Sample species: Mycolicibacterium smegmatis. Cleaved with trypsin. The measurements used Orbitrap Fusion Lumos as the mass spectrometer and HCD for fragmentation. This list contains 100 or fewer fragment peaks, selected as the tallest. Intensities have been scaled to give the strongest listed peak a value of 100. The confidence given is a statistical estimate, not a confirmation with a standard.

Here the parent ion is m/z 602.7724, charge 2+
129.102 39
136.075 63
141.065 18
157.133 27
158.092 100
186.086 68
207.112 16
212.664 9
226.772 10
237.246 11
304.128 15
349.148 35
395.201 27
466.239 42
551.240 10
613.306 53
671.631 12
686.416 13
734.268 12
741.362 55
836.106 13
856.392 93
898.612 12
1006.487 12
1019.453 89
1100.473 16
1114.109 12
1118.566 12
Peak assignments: 395.201 [y3 +GYR] | 466.239 [y4 +A] | 613.306 [y5 +F] | 741.362 [y6 +Q] | 856.392 [y7 +D] | 1019.453 [y8 +Y] | 186.086 [b2 +NA] | 349.148 [b3 +Y] | 158.092 [a2] | 136.075 [immonium Y]
Likeliest peptide: NAYDQFAGYR
P(correct): 99%
Calculated monoisotopic mass: 1203.5309 Da
Error: -0.5 ppm
Intensity explained: 70%
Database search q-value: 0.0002
Protein's organism: Mycolicibacterium smegmatis
Residues the ladder does not order: N1-A2, G8-R10